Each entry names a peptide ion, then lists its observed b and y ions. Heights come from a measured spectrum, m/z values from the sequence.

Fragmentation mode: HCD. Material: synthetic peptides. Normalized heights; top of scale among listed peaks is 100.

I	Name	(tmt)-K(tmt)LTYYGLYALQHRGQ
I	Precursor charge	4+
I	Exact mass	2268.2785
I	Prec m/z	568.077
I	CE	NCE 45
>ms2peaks
147.08 [7] (y1)
249.13 [2] (y4++)
294.22 [2] (b1++)
350.76 [5] (b2++)
360.20 [7] (y3)
401.28 [28] (b3++)
482.82 [36] (b4++)
497.26 [20] (y4)
564.35 [28] (b5++)
587.43 [3] (b1)
592.86 [100] (b6++)
625.32 [17] (y5)
649.40 [20] (b7++)
730.93 [3] (b8++)
738.40 [11] (y6)
801.56 [3] (b3)
809.44 [10] (y7)
964.62 [2] (b4)
972.50 [3] (y8)
1127.69 [2] (b5)
1184.71 [6] (b6)
1297.79 [2] (b7)

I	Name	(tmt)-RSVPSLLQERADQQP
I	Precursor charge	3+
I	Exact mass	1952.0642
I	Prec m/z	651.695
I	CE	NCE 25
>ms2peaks
116.07 [54] (y1)
244.13 [4] (y2)
372.19 [7] (y3)
435.27 [9] (b6++)
491.82 [15] (b7++)
555.85 [9] (b8++)
620.37 [7] (b9++)
698.42 [4] (b10++)
714.35 [2] (y6)
733.94 [2] (b11++)
791.45 [28] (b12++)
843.40 [4] (y7)
855.48 [37] (b13++)
869.54 [2] (b6)
919.51 [100] (b14++)
971.45 [2] (y8)

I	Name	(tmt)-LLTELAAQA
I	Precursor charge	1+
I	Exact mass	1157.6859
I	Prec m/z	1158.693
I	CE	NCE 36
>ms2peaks
343.25 [59] (b1)
456.34 [44] (b2)
557.39 [40] (b3)
686.43 [100] (b4)
799.51 [57] (b5)
870.55 [41] (b6)
941.59 [14] (b7)

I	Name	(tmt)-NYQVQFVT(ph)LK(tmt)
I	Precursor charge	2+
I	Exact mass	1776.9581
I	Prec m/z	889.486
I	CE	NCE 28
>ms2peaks
344.21 [37] (b1)
376.28 [75] (y1)
489.36 [100] (y2)
507.28 [36] (b2)
635.34 [56] (b3)
670.37 [5] (y3)
734.40 [54] (b4)
769.44 [4] (y4)
862.46 [51] (b5)
916.51 [4] (y5)
1009.53 [35] (b6)
1108.60 [35] (b7)
1143.64 [4] (y7)

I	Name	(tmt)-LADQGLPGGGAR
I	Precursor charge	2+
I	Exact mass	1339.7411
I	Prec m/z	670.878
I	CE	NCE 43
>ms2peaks
175.12 [71] (y1)
246.16 [6] (y2)
303.18 [7] (y3)
343.25 [72] (b1)
360.20 [11] (y4)
414.29 [36] (b2)
417.22 [7] (y5)
514.27 [65] (y6)
529.32 [100] (b3)
627.36 [8] (y7)
657.38 [32] (b4)
684.38 [22] (y8)
714.40 [85] (b5)
812.44 [89] (y9)
827.48 [26] (b6)
927.46 [12] (y10)
998.50 [23] (y11)
1095.60 [2] (b10)

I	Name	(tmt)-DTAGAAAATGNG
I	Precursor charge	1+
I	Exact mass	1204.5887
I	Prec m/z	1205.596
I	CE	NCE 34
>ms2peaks
345.20 [47] (b1)
446.24 [25] (b2)
517.28 [27] (b3)
574.30 [44] (b4)
645.34 [85] (b5)
716.38 [100] (b6)
787.41 [85] (b7)
858.45 [49] (b8)
959.50 [18] (b9)
1016.52 [9] (b10)
1130.56 [13] (b11)

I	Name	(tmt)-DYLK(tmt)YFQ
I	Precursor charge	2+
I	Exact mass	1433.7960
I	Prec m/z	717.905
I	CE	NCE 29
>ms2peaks
147.08 [9] (y1)
294.14 [2] (y2)
345.20 [45] (b1)
489.80 [49] (b4++)
508.26 [16] (b2)
571.34 [66] (b5++)
621.34 [18] (b3)
644.87 [100] (b6++)
814.47 [12] (y4)
927.55 [8] (y5)
978.60 [3] (b4)
1090.61 [14] (y6)

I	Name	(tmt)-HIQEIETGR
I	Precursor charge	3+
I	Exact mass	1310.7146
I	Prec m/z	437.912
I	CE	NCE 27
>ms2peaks
175.12 [3] (y1)
184.12 [6] (b1++)
232.14 [9] (y2)
240.66 [6] (b2++)
288.16 [9] (y5++)
304.69 [66] (b3++)
333.19 [44] (y3)
367.23 [97] (b1)
369.21 [100] (b4++)
416.71 [6] (y7++)
425.75 [6] (b5++)
462.23 [94] (y4)
480.31 [72] (b2)
575.31 [53] (y5)
608.37 [16] (b3)
704.36 [53] (y6)
737.41 [31] (b4)
832.42 [16] (y7)

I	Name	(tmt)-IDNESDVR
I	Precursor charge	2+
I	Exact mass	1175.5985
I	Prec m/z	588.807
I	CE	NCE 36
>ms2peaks
175.12 [16] (y1)
274.19 [100] (y2)
343.25 [4] (b1)
458.28 [12] (b2)
476.25 [3] (y4)
572.32 [4] (b3)
701.37 [6] (b4)
719.33 [7] (y6)
788.40 [3] (b5)
834.36 [4] (y7)
903.43 [66] (b6)
1002.49 [3] (b7)

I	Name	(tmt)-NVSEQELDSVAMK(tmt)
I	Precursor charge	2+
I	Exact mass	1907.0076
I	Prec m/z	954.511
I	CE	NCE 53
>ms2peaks
344.21 [100] (b1)
376.28 [13] (y1)
443.28 [27] (b2)
507.32 [6] (y2)
530.31 [17] (b3)
578.35 [4] (y3)
659.36 [13] (b4)
787.41 [6] (b5)
916.46 [4] (b6)
1144.57 [1] (b8)

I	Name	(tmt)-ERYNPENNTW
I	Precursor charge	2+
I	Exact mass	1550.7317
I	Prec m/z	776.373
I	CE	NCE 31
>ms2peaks
205.10 [12] (y1)
306.14 [20] (y2)
359.21 [7] (b1)
509.76 [34] (b6++)
515.31 [12] (b2)
566.78 [46] (b7++)
623.80 [100] (b8++)
674.33 [76] (b9++)
678.38 [6] (b3)
760.33 [24] (y6)
792.42 [56] (b4)
1018.52 [29] (b6)
1132.56 [31] (b7)
1193.53 [11] (y9)
1246.60 [29] (b8)
1347.65 [8] (b9)

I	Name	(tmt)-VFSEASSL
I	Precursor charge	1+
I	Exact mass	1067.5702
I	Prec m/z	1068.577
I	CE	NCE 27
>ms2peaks
219.13 [1] (y2)
329.24 [77] (b1)
377.20 [1] (y4)
476.31 [63] (b2)
563.34 [38] (b3)
692.38 [99] (b4)
740.35 [9] (y7)
763.42 [100] (b5)
850.45 [86] (b6)
937.48 [51] (b7)

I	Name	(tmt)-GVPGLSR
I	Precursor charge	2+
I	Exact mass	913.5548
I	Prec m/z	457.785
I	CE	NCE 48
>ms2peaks
175.12 [74] (y1)
262.15 [11] (y2)
265.16 [1] (y5++)
287.19 [85] (b1)
375.24 [3] (y3)
386.26 [100] (b2)
432.26 [6] (y4)
483.31 [6] (b3)
529.31 [24] (y5)
540.33 [55] (b4)
628.38 [2] (y6)
653.42 [3] (b5)

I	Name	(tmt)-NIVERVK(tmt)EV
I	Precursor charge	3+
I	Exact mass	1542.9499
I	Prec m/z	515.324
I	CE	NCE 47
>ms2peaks
118.09 [5] (y1)
344.21 [96] (b1)
421.26 [13] (b5++)
457.30 [100] (b2)
494.80 [5] (y6++)
544.34 [3] (y7++)
556.37 [47] (b3)
600.88 [3] (y8++)
604.39 [33] (y3)
685.41 [33] (b4)
703.46 [19] (y4)
940.58 [5] (b6)
988.60 [3] (y6)
1087.67 [3] (y7)